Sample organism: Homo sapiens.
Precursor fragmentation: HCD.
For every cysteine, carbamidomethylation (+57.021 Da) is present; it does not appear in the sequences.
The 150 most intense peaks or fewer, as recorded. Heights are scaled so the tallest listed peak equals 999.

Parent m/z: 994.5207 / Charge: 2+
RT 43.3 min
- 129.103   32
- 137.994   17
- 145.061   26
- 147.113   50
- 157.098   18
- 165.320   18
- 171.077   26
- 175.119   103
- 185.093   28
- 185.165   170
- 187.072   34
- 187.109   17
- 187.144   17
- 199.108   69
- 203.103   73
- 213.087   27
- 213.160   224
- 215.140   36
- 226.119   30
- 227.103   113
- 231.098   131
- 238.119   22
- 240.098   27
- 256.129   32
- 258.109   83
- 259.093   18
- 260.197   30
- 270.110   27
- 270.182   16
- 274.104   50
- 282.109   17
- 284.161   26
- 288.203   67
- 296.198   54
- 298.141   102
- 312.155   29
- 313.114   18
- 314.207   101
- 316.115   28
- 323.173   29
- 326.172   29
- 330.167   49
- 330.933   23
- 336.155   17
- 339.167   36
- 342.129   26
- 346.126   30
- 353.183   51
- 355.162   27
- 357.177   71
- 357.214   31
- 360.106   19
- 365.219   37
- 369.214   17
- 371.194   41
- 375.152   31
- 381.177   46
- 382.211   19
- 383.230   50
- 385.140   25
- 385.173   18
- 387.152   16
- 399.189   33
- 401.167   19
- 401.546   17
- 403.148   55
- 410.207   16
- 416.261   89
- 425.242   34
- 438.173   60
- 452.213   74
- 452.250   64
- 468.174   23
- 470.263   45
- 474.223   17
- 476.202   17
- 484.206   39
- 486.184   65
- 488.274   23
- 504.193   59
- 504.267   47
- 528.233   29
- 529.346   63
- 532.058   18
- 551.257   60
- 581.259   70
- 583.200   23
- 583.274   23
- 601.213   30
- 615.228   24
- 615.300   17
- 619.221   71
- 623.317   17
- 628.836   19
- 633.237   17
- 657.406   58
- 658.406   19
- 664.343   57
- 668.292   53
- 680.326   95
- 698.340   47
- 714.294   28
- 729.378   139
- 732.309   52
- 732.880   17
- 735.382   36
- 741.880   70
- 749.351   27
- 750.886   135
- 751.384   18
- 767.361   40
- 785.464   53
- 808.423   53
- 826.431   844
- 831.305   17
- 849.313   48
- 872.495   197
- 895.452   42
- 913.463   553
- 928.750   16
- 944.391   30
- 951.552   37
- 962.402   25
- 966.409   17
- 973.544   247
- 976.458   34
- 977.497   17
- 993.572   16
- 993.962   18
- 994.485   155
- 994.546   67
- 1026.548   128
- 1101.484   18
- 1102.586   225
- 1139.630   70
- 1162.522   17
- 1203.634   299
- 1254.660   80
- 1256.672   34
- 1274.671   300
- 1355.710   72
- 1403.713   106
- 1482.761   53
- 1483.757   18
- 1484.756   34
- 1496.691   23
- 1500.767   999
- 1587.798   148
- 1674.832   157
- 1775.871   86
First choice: VLTSSPEATETSQQLQLR
Confidence: 99%
Modified residues: none
Formula: C83H142N24O32
Calculated monoisotopic mass: 1987.0222 Da
Error: +2.3 ppm
Bond coverage: 16 of 17
Precursor neutral mass: 1987.027 Da
Order not fixed by the main ion series: V1-L2
Marked peaks: [(157.098, "SP-28 internal"), (175.119, "y1"), (185.093, "SP internal"), (185.165, "a2"), (187.144, "LT-28 internal"), (199.108, "PE-28 internal"), (203.103, "TE-28 internal"), (213.087, "TE-18 internal"), (213.160, "b2"), (215.140, "LT internal"), (227.103, "PE internal"), (231.098, "TE internal"), (288.203, "y2"), (296.198, "b3-18"), (298.141, "PEA internal"), (314.207, "b3"), (383.230, "b4-18"), (385.173, "SPEA internal"), (399.189, "PEAT internal"), (401.167, "SSPE internal"), (416.261, "y3"), (470.263, "b5-18"), (488.274, "b5"), (528.233, "PEATE internal"), (529.346, "y4"), (628.836, "y11-18^2"), (657.406, "y5"), (658.406, "y5 M+1"), (741.880, "y13-18^2"), (750.886, "y13^2"), (751.384, "y13^2 M+1"), (785.464, "y6"), (872.495, "y7"), (973.544, "y8"), (1102.586, "y9"), (1203.634, "y10"), (1274.671, "y11"), (1403.713, "y12"), (1482.761, "y13-18"), (1483.757, "y13-18 M+1"), (1500.767, "y13"), (1587.798, "y14"), (1674.832, "y15"), (1775.871, "y16")]